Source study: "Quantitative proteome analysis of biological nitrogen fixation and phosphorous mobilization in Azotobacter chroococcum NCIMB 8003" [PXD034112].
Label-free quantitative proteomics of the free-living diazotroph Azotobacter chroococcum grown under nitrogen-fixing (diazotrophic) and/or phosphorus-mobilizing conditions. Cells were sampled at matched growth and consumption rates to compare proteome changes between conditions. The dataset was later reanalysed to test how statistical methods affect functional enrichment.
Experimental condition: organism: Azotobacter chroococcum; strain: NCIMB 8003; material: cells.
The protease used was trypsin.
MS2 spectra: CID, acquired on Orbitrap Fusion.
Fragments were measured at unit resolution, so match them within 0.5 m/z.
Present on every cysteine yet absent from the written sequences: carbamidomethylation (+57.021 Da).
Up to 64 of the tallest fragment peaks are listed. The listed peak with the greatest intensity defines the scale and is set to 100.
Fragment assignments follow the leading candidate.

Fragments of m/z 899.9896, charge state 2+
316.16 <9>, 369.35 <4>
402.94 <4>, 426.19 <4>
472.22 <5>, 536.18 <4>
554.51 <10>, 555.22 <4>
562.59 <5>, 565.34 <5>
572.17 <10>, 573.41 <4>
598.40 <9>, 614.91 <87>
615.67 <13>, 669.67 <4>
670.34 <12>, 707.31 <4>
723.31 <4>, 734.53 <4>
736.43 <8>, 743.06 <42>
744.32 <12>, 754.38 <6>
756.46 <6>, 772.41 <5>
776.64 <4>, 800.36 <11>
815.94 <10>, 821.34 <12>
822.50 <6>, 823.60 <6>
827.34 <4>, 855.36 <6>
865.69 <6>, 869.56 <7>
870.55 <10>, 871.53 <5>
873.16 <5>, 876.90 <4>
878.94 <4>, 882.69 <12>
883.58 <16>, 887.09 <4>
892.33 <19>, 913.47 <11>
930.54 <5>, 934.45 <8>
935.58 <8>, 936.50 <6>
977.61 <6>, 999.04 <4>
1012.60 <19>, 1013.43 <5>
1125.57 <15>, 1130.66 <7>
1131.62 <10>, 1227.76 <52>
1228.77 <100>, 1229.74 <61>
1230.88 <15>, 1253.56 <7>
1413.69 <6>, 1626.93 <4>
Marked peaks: y11 = 1227.76; y7 = 821.34; y15²⁺ = 800.36; b6 = 572.17; b3 = 316.16; y8 = 934.45; y10 = 1130.66; y7 iso1 = 822.50; b6-NH3 = 555.22; y6 = 734.53; b5-H2O = 426.19
Sequences that fit:
- SIDAGQPPVLSCSALKR: 90%
Modifications: only the fixed ones; Monoisotopic mass: 1797.9407 Da; Backbone bonds with an ion: 7 of 16; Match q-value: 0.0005; Neutral mass: 1797.965 Da; Residues the ladder does not order: S1-I2, A4-Q6, P8-V9, C12-R17